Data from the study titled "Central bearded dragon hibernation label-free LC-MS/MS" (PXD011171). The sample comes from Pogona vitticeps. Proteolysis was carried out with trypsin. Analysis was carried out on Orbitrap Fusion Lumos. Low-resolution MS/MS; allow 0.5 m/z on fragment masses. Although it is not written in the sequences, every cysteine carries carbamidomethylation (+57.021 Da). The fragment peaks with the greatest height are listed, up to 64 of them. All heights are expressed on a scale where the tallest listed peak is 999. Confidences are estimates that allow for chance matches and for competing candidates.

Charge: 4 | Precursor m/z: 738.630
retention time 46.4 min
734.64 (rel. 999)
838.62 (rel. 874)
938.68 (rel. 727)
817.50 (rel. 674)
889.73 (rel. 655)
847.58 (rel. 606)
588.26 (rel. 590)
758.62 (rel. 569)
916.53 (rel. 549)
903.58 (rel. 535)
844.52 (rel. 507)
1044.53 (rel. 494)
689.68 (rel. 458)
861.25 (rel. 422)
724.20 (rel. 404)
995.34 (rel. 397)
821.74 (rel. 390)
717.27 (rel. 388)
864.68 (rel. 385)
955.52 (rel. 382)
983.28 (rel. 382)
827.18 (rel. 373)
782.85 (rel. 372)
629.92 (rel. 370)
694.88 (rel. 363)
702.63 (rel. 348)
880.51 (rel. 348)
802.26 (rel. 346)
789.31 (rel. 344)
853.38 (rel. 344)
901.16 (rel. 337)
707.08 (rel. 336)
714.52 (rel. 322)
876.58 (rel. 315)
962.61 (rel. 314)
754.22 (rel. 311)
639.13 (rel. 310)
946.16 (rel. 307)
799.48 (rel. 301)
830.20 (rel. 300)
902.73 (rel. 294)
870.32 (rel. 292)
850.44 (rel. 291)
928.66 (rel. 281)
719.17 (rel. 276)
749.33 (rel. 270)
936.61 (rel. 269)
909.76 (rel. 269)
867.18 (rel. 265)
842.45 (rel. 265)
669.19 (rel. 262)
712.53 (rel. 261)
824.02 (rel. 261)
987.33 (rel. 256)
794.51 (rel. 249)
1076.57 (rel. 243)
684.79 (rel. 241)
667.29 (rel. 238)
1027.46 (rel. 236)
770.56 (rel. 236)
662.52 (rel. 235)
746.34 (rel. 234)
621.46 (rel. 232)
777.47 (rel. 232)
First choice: SGTLKKALYNAECQETIQVTKPCSPK 99%
Calculated mass: 2950.4892 Da | Cleavages seen: 13 of 25 | Protein: Midkine (MDK, A0A6J0U8C4) | Position in protein: 103-128 | Protein's organism: Pogona vitticeps | Residues whose order the peaks leave open: S1-G2, T3-L8, A11-E12, T16-I17, P22-K26
Fragment ions: 588.26 [y5], 712.53 [b19³⁺ or y18-H2O³⁺], 719.17 [b13²⁺], 746.34 [b20³⁺], 758.62 [y13²⁺], 782.85 [b14²⁺], 799.48 [b8], 817.50 [y7], 838.62 [y14²⁺], 847.58 [b15²⁺], 916.53 [y8], 936.61 [y24³⁺], 938.68 [y16²⁺], 962.61 [b9], 1027.46 [y9-NH3], 1044.53 [y9], 1076.57 [b10]